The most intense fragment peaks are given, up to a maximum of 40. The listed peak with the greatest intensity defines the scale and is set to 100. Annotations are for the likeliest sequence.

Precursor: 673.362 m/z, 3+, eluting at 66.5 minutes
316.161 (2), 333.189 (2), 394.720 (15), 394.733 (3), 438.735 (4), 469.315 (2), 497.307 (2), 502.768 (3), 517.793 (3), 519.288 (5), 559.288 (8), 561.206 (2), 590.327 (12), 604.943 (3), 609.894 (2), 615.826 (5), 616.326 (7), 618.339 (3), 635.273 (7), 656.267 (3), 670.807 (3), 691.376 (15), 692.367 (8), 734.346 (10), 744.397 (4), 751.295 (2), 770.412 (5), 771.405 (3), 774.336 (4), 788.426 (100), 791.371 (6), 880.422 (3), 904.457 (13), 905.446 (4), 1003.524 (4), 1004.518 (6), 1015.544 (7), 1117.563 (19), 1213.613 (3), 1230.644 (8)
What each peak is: 333.19 y3, 519.29 y5, 590.33 y6, 691.38 y7, 788.43 y8, 394.72 y8^2, 1015.54 y10, 635.27 b5, 734.35 b6, 791.37 b7, 904.46 b8, 1003.52 b9, 1117.56 b10, 559.29 b10^2, 1230.64 b11, 615.83 b11^2, 316.16 y3-NH3, 770.41 y8-H2O, 771.41 y8-NH3, 774.34 b7-NH3, 1213.61 b11-NH3, 616.33 b11^2 M+1
ID: DKNNYVGLVNIPTASVTGR
Confidence in the match: firm
Other possibilities: none
Mods: none | Cleavages seen: 11 of 18 | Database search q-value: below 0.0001 | Source protein: Ras GTPase-activating protein nGAP (RASAL2, Q9UJF2) | Position in protein: 242-260 | Protein's organism: Homo sapiens | Measured neutral mass: 2017.064 Da

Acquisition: The sample comes from Homo sapiens. The sample: material: cerebral cortex; clinical group: chronic traumatic encephalopathy; extract: sarkosyl-insoluble fraction. enzyme=trypsin. The mass spectrometer used for acquisition was timsTOF Pro.